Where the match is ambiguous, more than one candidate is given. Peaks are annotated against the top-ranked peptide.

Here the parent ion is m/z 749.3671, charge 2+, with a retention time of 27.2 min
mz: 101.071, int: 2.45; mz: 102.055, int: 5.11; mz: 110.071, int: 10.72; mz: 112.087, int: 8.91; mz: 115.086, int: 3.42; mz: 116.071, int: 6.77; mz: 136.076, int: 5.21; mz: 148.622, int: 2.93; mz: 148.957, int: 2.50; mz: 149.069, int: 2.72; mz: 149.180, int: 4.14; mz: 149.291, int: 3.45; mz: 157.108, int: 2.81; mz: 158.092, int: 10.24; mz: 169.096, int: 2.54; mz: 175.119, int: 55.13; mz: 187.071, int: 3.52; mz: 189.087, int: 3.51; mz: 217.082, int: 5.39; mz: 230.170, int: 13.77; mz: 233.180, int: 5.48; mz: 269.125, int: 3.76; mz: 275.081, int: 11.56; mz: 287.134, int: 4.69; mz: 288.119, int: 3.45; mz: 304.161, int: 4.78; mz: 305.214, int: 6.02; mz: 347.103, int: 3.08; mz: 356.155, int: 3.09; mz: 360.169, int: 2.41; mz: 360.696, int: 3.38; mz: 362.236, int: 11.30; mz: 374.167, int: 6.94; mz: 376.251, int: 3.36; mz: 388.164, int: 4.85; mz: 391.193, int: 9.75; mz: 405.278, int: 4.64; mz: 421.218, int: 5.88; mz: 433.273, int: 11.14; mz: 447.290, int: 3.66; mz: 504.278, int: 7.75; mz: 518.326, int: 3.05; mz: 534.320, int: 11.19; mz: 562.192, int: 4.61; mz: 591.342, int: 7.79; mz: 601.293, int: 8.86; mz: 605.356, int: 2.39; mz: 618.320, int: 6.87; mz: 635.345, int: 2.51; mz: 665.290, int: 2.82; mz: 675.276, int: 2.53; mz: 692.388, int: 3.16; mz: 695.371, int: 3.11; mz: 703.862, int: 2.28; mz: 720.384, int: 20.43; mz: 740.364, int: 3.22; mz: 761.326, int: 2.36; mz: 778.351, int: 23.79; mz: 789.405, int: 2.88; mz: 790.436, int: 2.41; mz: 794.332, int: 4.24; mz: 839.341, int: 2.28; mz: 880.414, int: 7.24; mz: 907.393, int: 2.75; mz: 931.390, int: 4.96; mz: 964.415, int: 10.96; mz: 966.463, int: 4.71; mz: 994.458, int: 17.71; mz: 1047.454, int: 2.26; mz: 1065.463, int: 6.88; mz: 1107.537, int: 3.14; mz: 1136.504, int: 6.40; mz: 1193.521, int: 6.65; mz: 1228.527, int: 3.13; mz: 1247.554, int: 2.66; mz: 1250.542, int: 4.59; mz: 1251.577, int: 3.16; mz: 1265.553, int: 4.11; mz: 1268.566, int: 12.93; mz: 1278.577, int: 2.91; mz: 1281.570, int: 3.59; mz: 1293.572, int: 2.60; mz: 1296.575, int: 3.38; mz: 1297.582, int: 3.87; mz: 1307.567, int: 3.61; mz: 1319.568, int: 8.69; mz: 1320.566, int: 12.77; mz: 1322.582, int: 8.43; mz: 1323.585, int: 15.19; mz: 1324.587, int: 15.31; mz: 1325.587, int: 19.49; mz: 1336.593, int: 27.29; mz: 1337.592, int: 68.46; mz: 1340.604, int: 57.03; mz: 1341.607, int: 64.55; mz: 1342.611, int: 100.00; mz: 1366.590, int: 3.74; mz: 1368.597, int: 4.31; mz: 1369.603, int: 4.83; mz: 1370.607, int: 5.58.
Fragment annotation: 175.119 (y(1) +R); 304.161 (y(2) +E); 391.193 (y(3) +S); 504.278 (y(4) +I); 618.320 (y(5) +N); 778.351 (y(6) +C(cam)); 907.393 (y(7) +E); 964.415 (y(8) +G); 1065.463 (y(9) +T); 1136.504 (y(10) +A); 362.236 (b(1) +(tmtpro)-G); 433.273 (b(2) +A); 534.320 (b(3) +T); 591.342 (b(4) +G); 720.384 (b(5) +E); 880.414 (b(6) +C(cam)); 994.458 (b(7) +N); 1107.537 (b(8) +I); 157.108 (y(1)-H2O); 158.092 (y(1)-NH3); 287.134 (y(2)-NH3); 374.167 (y(3)-NH3); 601.293 (y(5)-NH3); 761.326 (y(6)-NH3); 1047.454 (y(9)-H2O); 405.278 (a(2)); 692.388 (a(5)); 966.463 (a(7)); 740.364 (p-H2O++); 288.119 (int TGE); 347.103 (int GEC(cam)); 388.164 (int C(cam)NI); 102.055 (imm E); 112.087 (imm R-NH3); 305.214 (whole tag)
Interpretation: (tmtpro)-GATGEC(cam)NISER - high
Modified residues: a TMTpro tag on the N-terminus and carbamidomethylation on C6
Formula: C53[13C]7H101N17[15N]2O23S
Share of listed intensity explained: 33%
Neutral mass: 1496.720 Da

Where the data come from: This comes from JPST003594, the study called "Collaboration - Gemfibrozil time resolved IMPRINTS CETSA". Derived from Homo sapiens. Sample details: strain: PC3; fraction: 18. The peptides come from proteins digested with trypsin. Fragmentation: HCD; instrument: Q Exactive.